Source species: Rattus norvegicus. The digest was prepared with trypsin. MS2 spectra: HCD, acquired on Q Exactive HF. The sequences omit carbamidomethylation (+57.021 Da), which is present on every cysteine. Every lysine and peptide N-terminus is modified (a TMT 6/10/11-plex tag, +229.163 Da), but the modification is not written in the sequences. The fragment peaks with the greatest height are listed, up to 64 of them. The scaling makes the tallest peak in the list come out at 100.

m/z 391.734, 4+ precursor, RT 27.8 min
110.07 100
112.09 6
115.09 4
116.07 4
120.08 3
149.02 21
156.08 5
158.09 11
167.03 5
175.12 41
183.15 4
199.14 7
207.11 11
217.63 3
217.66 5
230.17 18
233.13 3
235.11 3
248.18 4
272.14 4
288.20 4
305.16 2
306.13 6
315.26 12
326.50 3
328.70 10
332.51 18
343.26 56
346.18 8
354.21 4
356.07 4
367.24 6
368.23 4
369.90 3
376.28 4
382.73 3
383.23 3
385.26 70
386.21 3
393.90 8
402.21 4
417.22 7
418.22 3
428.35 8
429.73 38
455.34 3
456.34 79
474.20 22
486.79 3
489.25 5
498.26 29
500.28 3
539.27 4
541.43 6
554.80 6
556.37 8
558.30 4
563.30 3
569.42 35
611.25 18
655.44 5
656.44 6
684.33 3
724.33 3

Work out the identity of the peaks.
y1 +R 175.12 | y2 +I 288.20 | y3 +P 385.26 | y5(2+) +RD 328.70 | y6(2+) +D 386.21 | y7(2+) +S 429.73 | y8(2+) +H 498.26 | y8(3+) 332.51 | y9(2+) +L 554.80 | b1 +L 343.26 | b2 +L 456.34 | b3 +L 569.42 | b8(3+) 393.90 | y1-NH3 158.09 | y3-NH3 368.23 | y8-H2O(2+) 489.25 | a1 315.26 | a2 428.35 | a3 541.43 | internal DR 272.14 | internal SDRD 474.20 | imm. H 110.07 | imm. R-NH3 112.09 | intact tag 230.17

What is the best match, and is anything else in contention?
LLLHSDRDPIR
Reliability: 99%

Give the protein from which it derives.
Sec1 family domain-containing protein 1 (Scfd1, Q62991), residues 69 to 79.

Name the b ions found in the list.
b1, b2, b3 and b8.

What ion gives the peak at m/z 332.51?
m/z 332.51 = y8(3+); the last 8 residues (HSDRDPIR), charge 3+.

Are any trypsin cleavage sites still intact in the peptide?
It contains 1, located after R7.